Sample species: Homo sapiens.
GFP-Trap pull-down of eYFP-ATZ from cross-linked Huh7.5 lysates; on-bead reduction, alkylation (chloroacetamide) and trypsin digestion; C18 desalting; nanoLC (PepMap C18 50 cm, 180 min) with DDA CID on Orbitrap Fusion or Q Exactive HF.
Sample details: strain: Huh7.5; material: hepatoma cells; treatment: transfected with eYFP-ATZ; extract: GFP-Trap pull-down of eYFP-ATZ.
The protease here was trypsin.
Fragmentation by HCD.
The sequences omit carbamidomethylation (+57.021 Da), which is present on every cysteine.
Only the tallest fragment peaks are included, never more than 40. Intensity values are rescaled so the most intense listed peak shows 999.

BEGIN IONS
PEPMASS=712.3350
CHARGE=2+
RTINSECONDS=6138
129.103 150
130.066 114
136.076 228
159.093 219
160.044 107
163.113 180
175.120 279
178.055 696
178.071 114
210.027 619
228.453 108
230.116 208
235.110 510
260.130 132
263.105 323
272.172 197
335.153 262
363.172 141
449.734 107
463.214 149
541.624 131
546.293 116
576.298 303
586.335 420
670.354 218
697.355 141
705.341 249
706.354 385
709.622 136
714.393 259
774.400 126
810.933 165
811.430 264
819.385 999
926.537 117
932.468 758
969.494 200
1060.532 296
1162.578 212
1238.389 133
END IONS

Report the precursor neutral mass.
Taking the proton mass 1.00728 off the m/z and then multiplying by 2 gives 1422.655 Da.

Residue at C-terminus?
That is arginine (R).

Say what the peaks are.
175.120 -> y1 +R | 335.153 -> y2 +C | 463.214 -> y3 +Q | 576.298 -> y4 +L | 705.341 -> y5 +E | 819.385 -> y6 +N | 932.468 -> y7 +L | 1060.532 -> y8 +Q | 263.105 -> b2 +DF | 235.110 -> a2

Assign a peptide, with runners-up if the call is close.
{"DFTQLNELQCR": "near certain, 99%"}